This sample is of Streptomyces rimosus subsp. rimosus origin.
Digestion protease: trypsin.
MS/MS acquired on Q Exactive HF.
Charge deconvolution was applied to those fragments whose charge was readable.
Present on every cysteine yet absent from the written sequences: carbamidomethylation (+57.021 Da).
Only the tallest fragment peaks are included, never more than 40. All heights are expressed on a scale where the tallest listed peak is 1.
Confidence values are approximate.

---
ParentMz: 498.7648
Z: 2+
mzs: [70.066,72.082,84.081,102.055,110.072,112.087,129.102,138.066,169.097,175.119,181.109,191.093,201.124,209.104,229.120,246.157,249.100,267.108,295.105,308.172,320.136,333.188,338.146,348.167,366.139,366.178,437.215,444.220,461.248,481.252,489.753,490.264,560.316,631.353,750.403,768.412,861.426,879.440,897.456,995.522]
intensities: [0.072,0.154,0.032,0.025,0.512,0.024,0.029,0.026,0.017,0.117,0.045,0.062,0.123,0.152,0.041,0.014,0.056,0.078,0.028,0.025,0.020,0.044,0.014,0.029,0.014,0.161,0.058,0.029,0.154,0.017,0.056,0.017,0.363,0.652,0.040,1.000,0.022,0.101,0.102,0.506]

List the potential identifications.
#1 VEHAVQSAR (firm, 99%)

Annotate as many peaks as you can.
72.082 imm. V
102.055 imm. E
110.072 imm. H
112.087 imm. R-NH3
175.119 y1
181.109 internal HA-CO
201.124 a2
209.104 internal HA
229.120 b2
246.157 y2
249.100 internal EH-H2O
267.108 internal EH
308.172 internal HAV
320.136 internal EHA-H2O
333.188 y3
338.146 internal EHA
348.167 b3-H2O
366.178 b3
437.215 b4
444.220 y4-NH3
461.248 y4
560.316 y5
631.353 y6
750.403 y7-H2O
768.412 y7
879.440 y8-H2O
897.456 y8

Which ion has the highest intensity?
m/z 768.412 is identified as y7, representing the last 7 residues (HAVQSAR), charge 1+.